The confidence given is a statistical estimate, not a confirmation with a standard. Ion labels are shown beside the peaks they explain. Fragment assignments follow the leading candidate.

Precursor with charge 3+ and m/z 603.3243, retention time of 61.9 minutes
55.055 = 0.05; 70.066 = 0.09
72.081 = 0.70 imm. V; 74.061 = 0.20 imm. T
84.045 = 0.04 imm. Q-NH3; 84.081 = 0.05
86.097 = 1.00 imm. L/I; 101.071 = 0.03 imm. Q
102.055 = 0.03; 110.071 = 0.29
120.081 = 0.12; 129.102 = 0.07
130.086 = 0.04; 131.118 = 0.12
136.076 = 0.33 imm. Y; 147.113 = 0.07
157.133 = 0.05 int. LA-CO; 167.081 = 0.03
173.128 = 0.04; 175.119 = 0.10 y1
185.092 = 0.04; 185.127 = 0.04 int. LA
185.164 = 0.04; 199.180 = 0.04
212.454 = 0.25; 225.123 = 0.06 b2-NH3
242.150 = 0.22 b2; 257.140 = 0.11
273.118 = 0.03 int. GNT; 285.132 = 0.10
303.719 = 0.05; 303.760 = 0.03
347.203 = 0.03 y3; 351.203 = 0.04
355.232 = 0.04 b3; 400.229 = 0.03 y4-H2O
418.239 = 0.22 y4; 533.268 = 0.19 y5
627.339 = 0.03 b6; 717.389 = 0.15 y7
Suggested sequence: LQLGNTYTTVLADATAR
Match confidence: 0.99
PTMs: none
Molecular formula: C78H130N22O27
Share of listed intensity explained: 67%
Bond coverage: 8 of 16
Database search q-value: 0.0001
Source protein: Methionine--tRNA ligase (metG, A0A3F3HG39)
Residues: 20-36

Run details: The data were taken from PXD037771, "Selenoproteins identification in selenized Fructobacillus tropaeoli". The sample is from Fructobacillus tropaeoli. Experimental condition: strain: CRL 2034; material: cell-free extract; medium: MRSf; time: 24 h growth; extract: size-exclusion chromatography selenium peak fraction, trypsin digest. Protease for the digest: trypsin. The instrument was Q Exactive HF, and the fragmentation method was HCD.